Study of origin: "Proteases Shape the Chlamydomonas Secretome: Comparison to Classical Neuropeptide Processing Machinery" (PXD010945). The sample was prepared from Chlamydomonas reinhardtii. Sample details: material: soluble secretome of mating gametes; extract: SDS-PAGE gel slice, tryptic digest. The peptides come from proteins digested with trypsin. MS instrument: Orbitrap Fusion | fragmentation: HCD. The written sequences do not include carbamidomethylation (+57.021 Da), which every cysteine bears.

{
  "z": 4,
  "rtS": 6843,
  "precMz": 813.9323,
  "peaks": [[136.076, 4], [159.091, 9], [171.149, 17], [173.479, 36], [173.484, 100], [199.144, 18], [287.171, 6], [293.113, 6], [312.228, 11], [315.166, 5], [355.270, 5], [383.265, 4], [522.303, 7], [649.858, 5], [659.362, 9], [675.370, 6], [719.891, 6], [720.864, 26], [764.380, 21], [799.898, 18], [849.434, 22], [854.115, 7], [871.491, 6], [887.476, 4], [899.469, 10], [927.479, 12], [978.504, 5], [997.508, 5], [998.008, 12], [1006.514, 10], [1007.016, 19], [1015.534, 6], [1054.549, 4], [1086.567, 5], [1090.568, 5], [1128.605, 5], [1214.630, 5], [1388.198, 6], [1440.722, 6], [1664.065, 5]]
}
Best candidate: VVLAYEPVWAIGTGVVASPEQAQEVHAYLR
Assignment confidence: secure, 99%
Modifications: none
Chemical formula: C150H230N38O43
Bonds covered: 18 of 29
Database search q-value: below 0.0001
From protein: Chloroplast triosephosphate isomerase (TIM, Q5S7Y5)
Protein's organism: Chlamydomonas reinhardtii
Residues whose order the peaks leave open: Y5-E6, P7-V8, W9-A10, G12-T13, G14-V15, P19-E20, E24-V25, A27-R30
Annotation: 720.864 = y12^2 | 849.434 = y15^2 | 764.380 = y13^2 | 1007.016 = y19^2+i | 199.144 = b2 | 799.898 = y14^2 | 171.149 = a2 | 998.008 = y19-NH3^2 | 927.479 = y17^2 | 312.228 = b3 | 1006.514 = y19^2 | 159.091 = imm W | 659.362 = y5 | 522.303 = y4 | 293.113 = internal-YE | 1015.534 = y8 | 871.491 = b8 | 1440.722 = y12 | 675.370 = b6 | 1214.630 = y10 | 355.270 = a4 | 315.166 = internal-GTGV | 1128.605 = b10 | 1086.567 = y9 | 136.076 = imm Y | 887.476 = y7 | 1054.549 = y20-NH3^2 | 383.265 = b4